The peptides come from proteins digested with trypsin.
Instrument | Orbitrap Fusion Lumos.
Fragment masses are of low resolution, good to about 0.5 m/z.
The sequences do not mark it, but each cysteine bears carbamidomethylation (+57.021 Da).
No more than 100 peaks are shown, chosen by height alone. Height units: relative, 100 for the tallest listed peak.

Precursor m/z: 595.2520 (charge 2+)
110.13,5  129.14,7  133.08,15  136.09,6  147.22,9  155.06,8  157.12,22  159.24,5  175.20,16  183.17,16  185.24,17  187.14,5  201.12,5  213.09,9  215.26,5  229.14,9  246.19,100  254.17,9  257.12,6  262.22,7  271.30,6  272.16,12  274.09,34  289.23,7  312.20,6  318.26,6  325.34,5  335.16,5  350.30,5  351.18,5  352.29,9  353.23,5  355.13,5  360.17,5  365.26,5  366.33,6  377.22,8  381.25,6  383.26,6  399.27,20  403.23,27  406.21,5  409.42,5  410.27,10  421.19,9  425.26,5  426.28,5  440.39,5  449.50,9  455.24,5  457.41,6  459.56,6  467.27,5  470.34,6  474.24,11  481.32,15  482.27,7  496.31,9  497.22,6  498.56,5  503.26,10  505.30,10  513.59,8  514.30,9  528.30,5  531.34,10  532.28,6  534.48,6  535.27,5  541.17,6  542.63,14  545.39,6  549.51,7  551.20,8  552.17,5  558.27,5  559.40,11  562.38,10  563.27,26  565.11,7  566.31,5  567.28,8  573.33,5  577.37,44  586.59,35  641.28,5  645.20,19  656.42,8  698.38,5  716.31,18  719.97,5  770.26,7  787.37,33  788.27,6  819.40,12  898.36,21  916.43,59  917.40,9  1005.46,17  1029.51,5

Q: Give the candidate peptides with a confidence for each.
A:
1. CLEAAMDHDK 99%

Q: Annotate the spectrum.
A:
  246.19 a2
  916.43 y8
  586.59 precursor-H2O²⁺
  274.09 b2
  787.37 y7
  403.23 b3
  898.36 y8-H2O
  399.27 y3
  645.20 y5
  716.31 y6
  133.08 a1
  474.24 b4
  147.22 y1
  514.30 y4
  496.31 y4-H2O
  917.40 y8 13C
  129.14 y1-H2O
  262.22 y2
  381.25 y3-H2O
  788.27 y7 13C
  545.39 b5
  698.38 y6-H2O
  1029.51 y9
  110.13 imm H

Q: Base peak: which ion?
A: The peak at m/z 246.19 belongs to a2, i.e. the first 2 residues (CL), charge 1+, minus CO.

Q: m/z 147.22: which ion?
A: The ion observed at m/z 147.22 is y1. It represents the last residue (K), charge 1+.

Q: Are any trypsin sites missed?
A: No.

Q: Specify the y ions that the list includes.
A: y1, y2, y3, y4, y5, y6, y7, y8 and y9.